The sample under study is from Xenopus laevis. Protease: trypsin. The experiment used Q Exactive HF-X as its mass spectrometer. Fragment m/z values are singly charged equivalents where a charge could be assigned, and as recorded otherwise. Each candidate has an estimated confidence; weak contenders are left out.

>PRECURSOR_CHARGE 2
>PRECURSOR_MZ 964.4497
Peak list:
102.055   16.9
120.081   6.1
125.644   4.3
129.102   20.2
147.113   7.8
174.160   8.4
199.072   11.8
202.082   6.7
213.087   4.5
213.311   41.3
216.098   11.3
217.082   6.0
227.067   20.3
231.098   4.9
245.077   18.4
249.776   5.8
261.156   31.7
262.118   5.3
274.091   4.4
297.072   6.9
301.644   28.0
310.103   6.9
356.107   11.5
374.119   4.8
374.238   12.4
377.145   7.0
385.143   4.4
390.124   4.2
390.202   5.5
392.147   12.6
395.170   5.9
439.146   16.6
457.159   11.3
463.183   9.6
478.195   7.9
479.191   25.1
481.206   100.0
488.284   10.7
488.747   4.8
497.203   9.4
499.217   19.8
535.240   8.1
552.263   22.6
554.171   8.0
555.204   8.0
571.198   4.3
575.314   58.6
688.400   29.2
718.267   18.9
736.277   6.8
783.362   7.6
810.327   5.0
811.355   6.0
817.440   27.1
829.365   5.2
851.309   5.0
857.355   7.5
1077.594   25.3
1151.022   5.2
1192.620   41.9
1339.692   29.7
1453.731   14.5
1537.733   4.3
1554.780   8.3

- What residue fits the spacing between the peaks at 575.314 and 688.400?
  The distance between the peaks is 113.086, which fits the residue mass of leucine or isoleucine (L/I), 113.084.

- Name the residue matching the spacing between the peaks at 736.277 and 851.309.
  The gap equals 115.032 and corresponds to aspartate (D), which has a residue mass of 115.027.

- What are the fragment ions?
  y1 = 147.113; y2 = 261.156; y3 = 374.238; y4 = 488.284; y5 = 575.314; y6 = 688.400; y7 = 817.440; y9 = 1077.594; y10 = 1192.620; y11 = 1339.692; y12 = 1453.731; y13 = 1554.780; b2 = 245.077; b3 = 374.119; b6 = 736.277; b7 = 851.309; y1-18 = 129.102; b2-18 = 227.067; b3-18 = 356.107; b4-18 = 457.159; b5-18 = 571.198; b6-18 = 718.267; a1 = 102.055; a2 = 217.082; int SN = 202.082; int ET-18 = 213.087; int TN = 216.098; int ET = 231.098; int NF = 262.118; int NFD = 377.145; int LFE = 390.202; int TNFD = 478.195; Imm-F = 120.081

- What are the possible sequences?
  EDETNFDLFEISNINK (99%)

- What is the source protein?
  Thrombospondin-2 (thbs2.L, A0A8J0VAH4), residues 27 to 42 (not unique: other genes encoding it, 2).

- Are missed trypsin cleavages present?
  None present.

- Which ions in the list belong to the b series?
  b2, b3, b6 and b7.